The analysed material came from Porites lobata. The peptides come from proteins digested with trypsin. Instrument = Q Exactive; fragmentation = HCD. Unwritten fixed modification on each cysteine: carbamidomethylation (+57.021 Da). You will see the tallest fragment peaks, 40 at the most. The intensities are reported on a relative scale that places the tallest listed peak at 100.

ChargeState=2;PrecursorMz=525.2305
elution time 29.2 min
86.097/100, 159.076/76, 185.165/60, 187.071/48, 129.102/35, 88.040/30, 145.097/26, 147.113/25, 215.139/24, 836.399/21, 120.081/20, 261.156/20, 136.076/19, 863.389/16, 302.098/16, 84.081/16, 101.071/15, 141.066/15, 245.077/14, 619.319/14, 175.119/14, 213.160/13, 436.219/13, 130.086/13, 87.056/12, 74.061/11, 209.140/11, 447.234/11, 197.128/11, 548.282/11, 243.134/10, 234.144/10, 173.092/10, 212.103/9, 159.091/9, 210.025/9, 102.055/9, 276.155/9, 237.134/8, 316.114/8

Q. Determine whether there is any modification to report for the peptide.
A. None.

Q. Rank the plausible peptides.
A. DADEATWNK
Confidence in the match: confident, 99%

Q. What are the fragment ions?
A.
74.061  immonium T
84.081  immonium K-NH3
87.056  immonium N
88.040  a1
102.055  immonium E
129.102  y1-H2O
130.086  y1-NH3
147.113  y1
159.076  a2
159.091  immonium W
187.071  b2
261.156  y2
302.098  b3
316.114  internal-ADE
447.234  y3
548.282  y4
619.319  y5
863.389  y7

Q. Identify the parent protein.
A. Aminopeptidase (PLOB_00050145, A0ABN8Q1J9), residues 849 to 857.

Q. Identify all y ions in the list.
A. y1, y2, y3, y4, y5 and y7.

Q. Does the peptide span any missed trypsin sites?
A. Zero.